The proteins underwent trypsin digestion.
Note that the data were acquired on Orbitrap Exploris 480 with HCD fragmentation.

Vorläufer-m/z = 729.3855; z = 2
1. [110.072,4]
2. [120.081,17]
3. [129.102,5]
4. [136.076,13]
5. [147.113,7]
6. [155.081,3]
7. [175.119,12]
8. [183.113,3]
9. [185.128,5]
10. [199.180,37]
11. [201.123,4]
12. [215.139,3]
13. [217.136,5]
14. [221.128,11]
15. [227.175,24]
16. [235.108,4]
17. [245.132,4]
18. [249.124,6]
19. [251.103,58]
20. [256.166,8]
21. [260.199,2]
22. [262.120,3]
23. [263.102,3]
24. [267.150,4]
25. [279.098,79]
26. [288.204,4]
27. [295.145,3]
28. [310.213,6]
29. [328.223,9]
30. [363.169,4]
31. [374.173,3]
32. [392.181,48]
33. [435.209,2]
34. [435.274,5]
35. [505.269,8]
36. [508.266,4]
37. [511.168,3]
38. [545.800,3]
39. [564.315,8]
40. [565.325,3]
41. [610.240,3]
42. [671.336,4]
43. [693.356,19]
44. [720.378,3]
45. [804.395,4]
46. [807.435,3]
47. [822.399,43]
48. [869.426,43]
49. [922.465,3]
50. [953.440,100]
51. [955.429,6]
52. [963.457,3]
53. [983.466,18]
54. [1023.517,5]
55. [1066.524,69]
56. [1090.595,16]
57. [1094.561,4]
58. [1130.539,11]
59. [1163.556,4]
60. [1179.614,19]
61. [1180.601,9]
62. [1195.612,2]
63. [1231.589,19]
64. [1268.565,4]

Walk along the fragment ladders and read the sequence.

Precursor neutral mass is 1456.756 Da (m/z 729.3855, charge state 2+).

y series read C-terminus first; origin at water plus a proton (19.018):
y1 147.113: +128.095 = K
y2 260.199: +113.086 = L/I
y4 508.266: +248.067 = maybe C(+45.99) + V, or M(+15.99) + T; order not shown
y5 671.336: +163.070 = Y
y7 869.426: +198.090 = maybe P + T; order not shown
y8 983.466: +114.040 = N
y9 1130.539: +147.073 = F
y10 1231.589: +101.050 = T
Gap between the last y ion and the whole peptide (MH+): 226.17 = perhaps L/I + L/I

b series from the N-terminal end, starting value H+ (1.007):
b2 227.175: +226.168 = perhaps L/I + L/I
b3 328.223: +101.048 = T

Putting the steps together: <gap 226.168>TFN<gap 198.090>Y<gap 248.067>LK. This is not a full sequence. L stands for leucine or isoleucine, which have the same mass.

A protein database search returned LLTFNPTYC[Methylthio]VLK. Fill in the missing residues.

226.168 = LL (calculated 226.168)
198.090 = PT (calculated 198.100)
248.067 = C[Methylthio]V (calculated 248.065)
Whole peptide: calculated 1456.746 Da, measured 1456.756.

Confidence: 99%
Fragment matches: 120.081 is immonium F | 129.102 is y1-18 | 136.076 is immonium Y | 147.113 is y1 | 199.180 is a2 | 227.175 is b2 | 260.199 is y2 | 310.213 is b3-18 | 328.223 is b3 | 363.169 is int TFN | 435.209 is y7(2+) | 508.266 is y4 | 511.168 is int PTYC[Methylthio] | 610.240 is int PTYC[Methylthio]V | 671.336 is y5 | 720.378 is precursor-18(2+) | 869.426 is y7 | 983.466 is y8 | 1130.539 is y9 | 1231.589 is y10
Further peaks fit a co-eluting peptide: DYLLMEEEFIR (2+), giving 175.119 is y1 | 279.098 is b2 | 288.204 is y2 | 392.181 is b3 | 435.274 is y3 | 505.269 is b4 | 564.315 is y4 | 693.356 is y5 | 822.399 is y6 | 953.440 is y7 | 1066.524 is y8 | 1179.614 is y9